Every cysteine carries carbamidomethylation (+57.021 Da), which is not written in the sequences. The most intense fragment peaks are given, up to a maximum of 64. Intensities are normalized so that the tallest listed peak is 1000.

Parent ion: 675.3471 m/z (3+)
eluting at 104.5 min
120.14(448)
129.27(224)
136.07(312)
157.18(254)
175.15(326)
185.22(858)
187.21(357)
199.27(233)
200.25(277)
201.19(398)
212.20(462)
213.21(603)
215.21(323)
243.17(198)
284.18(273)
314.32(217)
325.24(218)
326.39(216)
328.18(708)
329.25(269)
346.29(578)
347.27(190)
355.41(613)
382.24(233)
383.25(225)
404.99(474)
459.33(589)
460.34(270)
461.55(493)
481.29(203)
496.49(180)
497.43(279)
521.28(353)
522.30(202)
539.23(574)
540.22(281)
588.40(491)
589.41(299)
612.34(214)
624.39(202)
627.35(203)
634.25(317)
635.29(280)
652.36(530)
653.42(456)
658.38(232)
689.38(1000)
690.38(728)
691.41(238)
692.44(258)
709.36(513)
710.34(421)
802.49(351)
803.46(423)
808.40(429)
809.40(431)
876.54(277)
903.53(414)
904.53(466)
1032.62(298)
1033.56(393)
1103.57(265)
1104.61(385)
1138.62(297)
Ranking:
1. [+26.0157]-EGDPNIGVIAETLTELGNR (confidence 45%)
2. [+26.0157]-EGDPNLGVIAETLTELGNR (confidence 45%)
3. something else (confidence 10%)
The sequence fits with Ile and with Leu.
Peak identities, taking the likeliest candidate:
120.14(448) [unassigned]
129.27(224) [unassigned]
136.07(312) [unassigned]
157.18(254) [y1-H2O]
175.15(326) [y1]
185.22(858) [a2]
187.21(357) [unassigned]
199.27(233) [unassigned]
200.25(277) [unassigned]
201.19(398) [unassigned]
212.20(462) [unassigned]
213.21(603) [b2]
215.21(323) [unassigned]
243.17(198) [unassigned]
284.18(273) [unassigned]
314.32(217) [unassigned]
325.24(218) [unassigned]
326.39(216) [unassigned]
328.18(708) [b3]
329.25(269) [unassigned]
346.29(578) [y3]
347.27(190) [unassigned]
355.41(613) [unassigned]
382.24(233) [unassigned]
383.25(225) [unassigned]
404.99(474) [unassigned]
459.33(589) [y4]
460.34(270) [unassigned]
461.55(493) [b9^2+]
481.29(203) [unassigned]
496.49(180) [unassigned]
497.43(279) [unassigned]
521.28(353) [b5-H2O]
522.30(202) [unassigned]
539.23(574) [b5]
540.22(281) [unassigned]
588.40(491) [y5]
589.41(299) [unassigned]
612.34(214) [unassigned]
624.39(202) [a6]
627.35(203) [unassigned]
634.25(317) [unassigned]
635.29(280) [unassigned]
652.36(530) [b6]
653.42(456) [unassigned]
658.38(232) [y12^2+]
689.38(1000) [y6]
690.38(728) [unassigned]
691.41(238) [unassigned]
692.44(258) [b7-NH3]
709.36(513) [b7]
710.34(421) [unassigned]
802.49(351) [y7]
803.46(423) [unassigned]
808.40(429) [b8]
809.40(431) [unassigned]
876.54(277) [unassigned]
903.53(414) [y8]
904.53(466) [unassigned]
1032.62(298) [y9]
1033.56(393) [unassigned]
1103.57(265) [y10]
1104.61(385) [unassigned]
1138.62(297) [unassigned]

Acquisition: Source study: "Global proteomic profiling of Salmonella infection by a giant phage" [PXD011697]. Recorded for this sample: organism: Salmonella enterica serovar Typhimurium; material: cells; medium: M9CA medium with glucose. Protein cleavage by trypsin. Which instrument? Orbitrap Fusion Lumos. Expect fragment mass errors of up to 0.5 m/z.